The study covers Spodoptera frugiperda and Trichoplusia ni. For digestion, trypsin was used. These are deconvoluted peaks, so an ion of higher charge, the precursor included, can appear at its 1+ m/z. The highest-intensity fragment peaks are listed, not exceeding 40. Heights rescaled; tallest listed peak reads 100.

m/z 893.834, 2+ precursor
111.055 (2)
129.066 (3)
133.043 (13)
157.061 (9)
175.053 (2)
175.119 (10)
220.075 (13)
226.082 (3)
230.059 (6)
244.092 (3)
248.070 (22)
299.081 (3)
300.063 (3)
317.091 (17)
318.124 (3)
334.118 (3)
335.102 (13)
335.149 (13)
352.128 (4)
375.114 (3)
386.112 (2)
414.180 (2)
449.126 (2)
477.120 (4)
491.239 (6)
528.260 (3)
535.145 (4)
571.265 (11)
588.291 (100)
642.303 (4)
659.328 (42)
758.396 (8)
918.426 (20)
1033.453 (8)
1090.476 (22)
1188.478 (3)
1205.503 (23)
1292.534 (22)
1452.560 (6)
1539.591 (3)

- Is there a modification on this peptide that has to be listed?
  Yes, namely carbamidomethylation on C1, carbamidomethylation on C4, deamidation on N6, carbamidomethylation on C9 and carbamidomethylation on C15.

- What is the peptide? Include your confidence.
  {"C(cam)SSC(cam)SN(deam)GDC(cam)VAPGVC(cam)R": "99%"}

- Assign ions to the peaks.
  - a1, 133.043
- y1, 175.119
- a2, 220.075
- b2-H2O, 230.059
- b2, 248.070
- b3-H2O, 317.091
- y2-NH3, 318.124
- b3, 335.102
- y2, 335.149
- int SN(deam)GD, 375.114
- int PGVC(cam), 414.180
- b4-H2O, 477.120
- y4, 491.239
- y5-NH3, 571.265
- y5, 588.291
- y6-NH3, 642.303
- y6, 659.328
- y7, 758.396
- y8, 918.426
- y9, 1033.453
- y10, 1090.476
- y11-NH3, 1188.478
- y11, 1205.503
- y12, 1292.534
- y13, 1452.560
- y14, 1539.591

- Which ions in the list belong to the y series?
  y1, y2, y4, y5, y6, y7, y8, y9, y10, y11, y12, y13 and y14.

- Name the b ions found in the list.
  b2 and b3.

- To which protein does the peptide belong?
  Platelet endothelial aggregation receptor 1 (LOC118268307, A0A9R0EBP2, Spodoptera frugiperda), residues 529 to 544; number of other genes with the same peptide: 1.